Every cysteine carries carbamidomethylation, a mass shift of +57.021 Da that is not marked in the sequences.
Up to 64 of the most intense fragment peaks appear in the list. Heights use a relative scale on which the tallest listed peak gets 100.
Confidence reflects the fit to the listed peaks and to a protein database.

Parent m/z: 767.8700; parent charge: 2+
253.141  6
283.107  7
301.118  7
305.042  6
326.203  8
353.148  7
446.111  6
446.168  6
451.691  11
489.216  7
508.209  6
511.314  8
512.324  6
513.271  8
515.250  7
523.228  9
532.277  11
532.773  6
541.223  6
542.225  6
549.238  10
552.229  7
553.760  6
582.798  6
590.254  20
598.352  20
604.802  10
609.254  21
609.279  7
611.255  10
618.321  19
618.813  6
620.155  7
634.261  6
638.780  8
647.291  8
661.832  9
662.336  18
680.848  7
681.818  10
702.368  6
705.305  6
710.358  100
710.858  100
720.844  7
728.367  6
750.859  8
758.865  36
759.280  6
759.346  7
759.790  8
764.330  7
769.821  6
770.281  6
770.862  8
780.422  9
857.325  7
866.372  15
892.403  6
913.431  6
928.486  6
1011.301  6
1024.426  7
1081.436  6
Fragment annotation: y5 at 511.314 | y6 at 598.352 | y10²⁺ at 532.277 | y11²⁺ at 582.798 | y12²⁺ at 618.321 | y13²⁺ at 661.832 | y14²⁺ at 710.358 | b6 at 609.254 | b8 at 866.372 | b10 at 1024.426 | b11 at 1081.436 | b11²⁺ at 541.223 | y8-H2O at 780.422 | b4-H2O at 353.148 | p-H2O²⁺ at 758.865 | p-NH3²⁺ at 759.346 | y14²⁺ 13C at 710.858
Call: DPSATHQEASGPPLK
Match confidence: 99%
Molecular formula: C65H103N19O24
Explained intensity: 52%
Cleavages seen: 10 of 14
Precursor neutral mass: 1533.725 Da
Peptide ends: one end was not made by the enzyme
Residues whose order the peaks leave open: Q7-E8, P12-K15

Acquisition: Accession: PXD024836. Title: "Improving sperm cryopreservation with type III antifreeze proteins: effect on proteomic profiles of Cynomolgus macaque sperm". The sample: organism: Macaca fascicularis; material: sperm. Cleaved with trypsin. Mass spectrometer used: timsTOF Pro.